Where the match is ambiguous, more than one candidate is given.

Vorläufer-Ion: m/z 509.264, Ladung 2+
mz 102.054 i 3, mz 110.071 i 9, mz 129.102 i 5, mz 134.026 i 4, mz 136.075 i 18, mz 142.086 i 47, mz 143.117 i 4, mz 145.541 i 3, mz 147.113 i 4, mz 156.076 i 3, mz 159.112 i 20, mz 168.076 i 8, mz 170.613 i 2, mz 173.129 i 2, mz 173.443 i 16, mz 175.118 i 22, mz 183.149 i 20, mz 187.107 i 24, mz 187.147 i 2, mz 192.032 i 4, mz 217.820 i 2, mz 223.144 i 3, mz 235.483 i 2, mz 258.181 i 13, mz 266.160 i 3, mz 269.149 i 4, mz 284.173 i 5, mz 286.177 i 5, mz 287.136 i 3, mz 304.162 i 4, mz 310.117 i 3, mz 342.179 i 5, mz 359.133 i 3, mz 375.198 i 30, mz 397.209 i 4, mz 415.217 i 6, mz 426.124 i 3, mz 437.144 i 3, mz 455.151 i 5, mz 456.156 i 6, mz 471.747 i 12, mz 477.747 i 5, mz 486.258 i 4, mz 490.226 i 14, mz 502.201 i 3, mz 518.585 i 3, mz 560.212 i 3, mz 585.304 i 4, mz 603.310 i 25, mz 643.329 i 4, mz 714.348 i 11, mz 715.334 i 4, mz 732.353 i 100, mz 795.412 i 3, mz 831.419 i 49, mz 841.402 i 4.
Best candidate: K(cm)VELDAER
Conf.: fair, 75%
Lower-ranked matches: something unlisted (speculative, 25%)
Neutral mass: 1016.513 Da
Explained peaks: 175.118 [y1] | 304.162 [y2] | 375.198 [y3] | 490.226 [y4] | 603.310 [y5] | 732.353 [y6] | 831.419 [y7] | 286.177 [b2] | 415.217 [b3] | 643.329 [b5] | 287.136 [y2-NH3] | 585.304 [y5-H2O] | 714.348 [y6-H2O] | 269.149 [b2-NH3] | 397.209 [b3-H2O] | 159.112 [a1] | 258.181 [a2] | 102.054 [immonium E]

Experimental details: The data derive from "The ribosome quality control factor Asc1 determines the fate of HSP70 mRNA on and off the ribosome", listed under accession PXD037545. Sample origin: Saccharomyces cerevisiae. Proteolysis was carried out with trypsin. The data come from Orbitrap Fusion.